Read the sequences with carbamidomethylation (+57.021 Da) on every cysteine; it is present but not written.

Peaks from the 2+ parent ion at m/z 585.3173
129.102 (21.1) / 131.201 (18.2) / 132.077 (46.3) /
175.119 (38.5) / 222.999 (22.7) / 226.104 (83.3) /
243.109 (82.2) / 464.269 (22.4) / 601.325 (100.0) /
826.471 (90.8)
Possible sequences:
1) NQTPKPVTER, 0.90
Theoretical neutral mass: 1168.6200 Da | Precursor mass error: +0.0 ppm | Backbone bonds with an ion: 4 of 9 | Protein's organism: Streptococcus pneumoniae | Stretches of unproven order: N1-Q2, P4-K5, P6-E9
Annotation:
| m/z | ion |
|---|---|
| 601.325 | y5 |
| 826.471 | y7 |
| 243.109 | b2 |
| 175.119 | y1 |
| 464.269 | y8²⁺ |

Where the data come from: Species listed for the study: Streptococcus pneumoniae TIGR4 and Streptococcus pneumoniae D39. Protease for the digest: trypsin. Instrument | Q Exactive HF.